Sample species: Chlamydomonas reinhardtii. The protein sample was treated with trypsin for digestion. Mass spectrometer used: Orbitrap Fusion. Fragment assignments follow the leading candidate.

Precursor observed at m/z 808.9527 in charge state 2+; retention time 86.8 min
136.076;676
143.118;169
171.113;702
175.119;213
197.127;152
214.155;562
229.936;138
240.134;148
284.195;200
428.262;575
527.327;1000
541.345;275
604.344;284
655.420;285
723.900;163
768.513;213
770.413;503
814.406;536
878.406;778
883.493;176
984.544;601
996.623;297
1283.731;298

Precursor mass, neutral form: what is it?
1615.891 Da, obtained as 2 × (m/z − 1.00728).

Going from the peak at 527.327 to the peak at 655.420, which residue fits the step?
With a residue mass of 128.095, lysine (K) matches the gap of 128.093.

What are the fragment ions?
175.119 = y1 +R, 527.327 = y5, 655.420 = y6 +K, 768.513 = y7 +L, 996.623 = y9 +DL, 1283.731 = y12 +SEA, 723.900 = y13^2 +Y, 171.113 = b2 +VA, 143.118 = a2, 240.134 = PAA internal, 136.076 = imm Y

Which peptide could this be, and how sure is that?
1) VAYSEADLLKPAAIR | 99%

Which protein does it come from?
3-oxoacyl-[acyl-carrier-protein] reductase (CHLRE_12g495850v5, A8JDL8), residues 63 to 77.

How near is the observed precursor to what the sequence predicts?
The deviation from the calculated m/z of 808.9540 is -1.6 ppm.

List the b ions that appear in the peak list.
b2.